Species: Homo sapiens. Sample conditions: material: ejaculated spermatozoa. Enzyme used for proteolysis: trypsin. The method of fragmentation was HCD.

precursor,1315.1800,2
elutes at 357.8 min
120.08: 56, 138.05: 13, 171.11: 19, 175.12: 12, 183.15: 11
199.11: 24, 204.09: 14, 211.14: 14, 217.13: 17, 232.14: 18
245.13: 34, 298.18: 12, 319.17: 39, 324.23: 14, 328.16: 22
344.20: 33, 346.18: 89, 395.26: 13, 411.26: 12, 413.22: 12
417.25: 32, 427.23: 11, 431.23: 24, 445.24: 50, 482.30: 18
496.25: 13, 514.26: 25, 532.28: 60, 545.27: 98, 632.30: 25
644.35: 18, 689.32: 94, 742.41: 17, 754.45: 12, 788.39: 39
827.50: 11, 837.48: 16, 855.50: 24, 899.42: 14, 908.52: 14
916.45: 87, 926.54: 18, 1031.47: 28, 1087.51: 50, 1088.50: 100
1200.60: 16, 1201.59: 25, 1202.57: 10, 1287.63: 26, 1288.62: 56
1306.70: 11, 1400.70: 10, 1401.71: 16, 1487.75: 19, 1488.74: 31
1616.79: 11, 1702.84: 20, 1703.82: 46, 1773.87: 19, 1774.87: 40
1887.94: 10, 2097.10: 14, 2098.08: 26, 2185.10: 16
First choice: TPFVSPLLASQSLSIGN[Deamidated]QVGSPESGR (98%)
Precursor mass error: +2.3 ppm | Intensity explained: 85% | Bond coverage: 22 of 25 | Protein: Acrosin-binding protein (ACRBP, Q8NEB7) | Protein positions: 402-427 | Species: Homo sapiens | Precursor neutral mass: 2628.345 Da | Order not shown by the fragments: T1-P2, P6-L7, P22-E23
Ion assignments:
1088.50: y11
545.27: y5
689.32: y7
346.18: b3
916.45: y9
532.28: b5
1288.62: y13
120.08: immonium F
445.24: b4
1703.82: y17
1774.87: y18
319.17: y3
788.39: y8
245.13: internal PF
344.20: internal PFV
417.25: a4
1488.74: y15
1031.47: y10
2098.08: y21
1201.59: y12
514.26: b5-H2O
632.30: y6
431.23: internal PFVS
199.11: b2
855.50: b8
328.16: b3-H2O
171.11: a2
232.14: y2
482.30: internal PLLAS
926.54: b9
217.13: internal PF-CO
742.41: b7
837.48: b8-H2O
2185.10: y22
1401.71: y14
211.14: internal PL
324.23: internal PLL
899.42: y9-NH3
908.52: b9-H2O
395.26: internal PLLA
411.26: internal SPLL
298.18: internal SPL
175.12: y1
1616.79: y16
427.23: b4-H2O
827.50: a8
183.15: internal PL-CO
1887.94: y19